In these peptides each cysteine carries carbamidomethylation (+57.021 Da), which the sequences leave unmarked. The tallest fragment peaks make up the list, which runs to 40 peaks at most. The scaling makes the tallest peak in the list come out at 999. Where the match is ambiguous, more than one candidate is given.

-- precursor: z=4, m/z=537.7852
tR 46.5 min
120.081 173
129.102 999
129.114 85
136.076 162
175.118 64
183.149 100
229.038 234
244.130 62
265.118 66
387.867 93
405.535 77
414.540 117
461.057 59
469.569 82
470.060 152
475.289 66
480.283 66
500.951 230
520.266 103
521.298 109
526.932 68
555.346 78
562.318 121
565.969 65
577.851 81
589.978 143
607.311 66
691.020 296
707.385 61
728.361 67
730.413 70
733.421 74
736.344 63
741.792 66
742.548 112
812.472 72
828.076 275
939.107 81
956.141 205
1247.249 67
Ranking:
1. KVEYSEEELKTHISKGTLG (0.90)
PTMs: none
Taxon: Homo sapiens
Residues the ladder does not order: K1-S5, K10-T11, H12-I13, K15-G19
Fragment ions: 475.289: y_5; 562.318: y_6; 812.472: y_8; 521.298: y_10(2+); 577.851: y_11(2+); 607.311: b_5; 736.344: b_6; 728.361: b_12-H2O(2+); 136.076: Imm-Y

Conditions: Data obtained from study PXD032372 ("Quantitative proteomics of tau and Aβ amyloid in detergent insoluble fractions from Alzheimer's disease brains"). The sample material stems from Homo sapiens. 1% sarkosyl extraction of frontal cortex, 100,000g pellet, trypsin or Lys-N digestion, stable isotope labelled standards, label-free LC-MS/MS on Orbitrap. Sample conditions: material: frontal cortex; clinical group: Alzheimer's disease. The proteins had been digested by Lys-N. Acquisition details: instrument Orbitrap Eclipse, fragmentation HCD.